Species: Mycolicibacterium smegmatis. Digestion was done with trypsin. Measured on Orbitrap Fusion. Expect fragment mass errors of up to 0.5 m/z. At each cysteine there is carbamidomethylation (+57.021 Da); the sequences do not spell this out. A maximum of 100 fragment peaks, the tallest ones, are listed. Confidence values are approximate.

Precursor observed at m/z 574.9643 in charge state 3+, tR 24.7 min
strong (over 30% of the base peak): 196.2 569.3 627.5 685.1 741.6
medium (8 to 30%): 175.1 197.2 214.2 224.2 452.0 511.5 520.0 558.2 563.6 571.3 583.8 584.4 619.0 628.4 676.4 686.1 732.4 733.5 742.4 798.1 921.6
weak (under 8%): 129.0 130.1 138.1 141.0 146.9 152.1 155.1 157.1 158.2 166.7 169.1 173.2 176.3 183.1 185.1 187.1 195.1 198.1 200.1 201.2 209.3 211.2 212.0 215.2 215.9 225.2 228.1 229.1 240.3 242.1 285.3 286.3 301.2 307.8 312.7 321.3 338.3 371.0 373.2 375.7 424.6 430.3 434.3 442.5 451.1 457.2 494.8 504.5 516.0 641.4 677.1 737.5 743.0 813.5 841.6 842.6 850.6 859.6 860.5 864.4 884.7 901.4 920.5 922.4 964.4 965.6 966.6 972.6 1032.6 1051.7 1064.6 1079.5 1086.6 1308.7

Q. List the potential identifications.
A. QLLDSGAHFGHQTRR
Reliability: 98%

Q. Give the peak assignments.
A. 627.5 [y11^2] | 741.6 [y13^2] | 685.1 [y12^2] | 569.3 [precursor-H2O^3] | 175.1 [y1] | 520.0 [y8^2] | 214.2 [a2] | 224.2 [b2-H2O] | 798.1 [y14^2] | 583.8 [y10^2] | 732.4 [y13-H2O^2] | 242.1 [b2] | 901.4 [y7]

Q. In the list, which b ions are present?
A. b2.

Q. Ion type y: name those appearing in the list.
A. y1, y7, y8, y10, y11, y12, y13 and y14.

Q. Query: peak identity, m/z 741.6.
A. The ion y13^2 gives the peak at m/z 741.6; it corresponds to the last 13 residues (LDSGAHFGHQTRR), charge 2+.

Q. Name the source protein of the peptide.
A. Small ribosomal subunit protein uS2 (rpsB, A0QVB8), residues 8 to 22.